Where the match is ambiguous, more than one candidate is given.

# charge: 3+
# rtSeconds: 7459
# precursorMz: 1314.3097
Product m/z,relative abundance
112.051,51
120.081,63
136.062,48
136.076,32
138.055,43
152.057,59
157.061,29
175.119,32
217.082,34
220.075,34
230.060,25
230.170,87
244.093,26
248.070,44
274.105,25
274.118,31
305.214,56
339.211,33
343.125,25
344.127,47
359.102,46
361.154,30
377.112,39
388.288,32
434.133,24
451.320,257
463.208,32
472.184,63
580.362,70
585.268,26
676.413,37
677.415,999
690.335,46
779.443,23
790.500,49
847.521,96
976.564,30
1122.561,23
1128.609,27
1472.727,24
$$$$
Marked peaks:
y1 +K[TMTpro]: 451.320
y2 +E: 580.362
y3 +P: 677.415
y3^2: 339.211
y4 +L: 790.500
y5 +G: 847.521
y6 +E: 976.564
b2 +C[Carbamidomethyl]S: 248.070
b3 +E: 377.112
b4 +G: 434.133
b2-H2O: 230.060
b3-H2O: 359.102
a2: 220.075
internal-SE: 217.082
internal-DQ: 244.093
internal-SEG: 274.105
internal-PMD: 344.127
internal-PMDQ: 472.184
internal-PMDQL: 585.268
imm(F): 120.081
intact tag: 305.214
Rank 1: C[Carbamidomethyl]SEGSFLLTTFPRPVTVEPMDQLDDEEGLPEK[TMTpro] [90%]
PTMs: carbamidomethylation on C1 and a TMTpro tag on K32
Monoisotopic mass: 3939.9083 Da
Precursor error: -0.3 ppm
Matched intensity: 75%
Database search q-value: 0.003
From protein: Non-POU domain-containing octamer-binding protein (NONO, Q15233)
Residues: 208-239
Species: Homo sapiens
Residues the ladder does not order: C1-S2, S5-E26

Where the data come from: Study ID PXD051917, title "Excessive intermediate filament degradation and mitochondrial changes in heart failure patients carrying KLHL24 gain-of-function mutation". Organism(s): Homo sapiens. The proteins were cleaved with trypsin. MS instrument: Orbitrap Exploris 480 | fragmentation: HCD.